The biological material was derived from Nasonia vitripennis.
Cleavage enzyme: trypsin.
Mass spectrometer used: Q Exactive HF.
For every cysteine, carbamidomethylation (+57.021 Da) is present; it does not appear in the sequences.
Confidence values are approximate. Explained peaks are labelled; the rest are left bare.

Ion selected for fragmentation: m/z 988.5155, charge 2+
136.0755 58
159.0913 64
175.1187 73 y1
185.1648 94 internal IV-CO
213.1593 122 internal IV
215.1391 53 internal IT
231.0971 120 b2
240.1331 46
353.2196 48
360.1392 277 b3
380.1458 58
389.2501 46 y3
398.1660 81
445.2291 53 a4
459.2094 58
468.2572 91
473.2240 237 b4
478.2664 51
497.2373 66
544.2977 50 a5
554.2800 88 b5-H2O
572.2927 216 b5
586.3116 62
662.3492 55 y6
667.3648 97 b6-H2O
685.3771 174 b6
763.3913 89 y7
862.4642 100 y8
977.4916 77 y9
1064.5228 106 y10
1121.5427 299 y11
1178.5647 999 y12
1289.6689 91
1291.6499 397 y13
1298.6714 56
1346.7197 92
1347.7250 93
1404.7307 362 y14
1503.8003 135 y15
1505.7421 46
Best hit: TEEIVLLGGSDVTSGEITR
Chance of being right: 99%
Precursor mass error: +2.8 ppm | Explained intensity: 80% | Bond coverage: 14 of 18 | Protein: Band 7 domain-containing protein (A0A7M7H8W5) | Species: Nasonia vitripennis | Order not fixed by the main ion series: T1-E2, S14-E16, I17-T18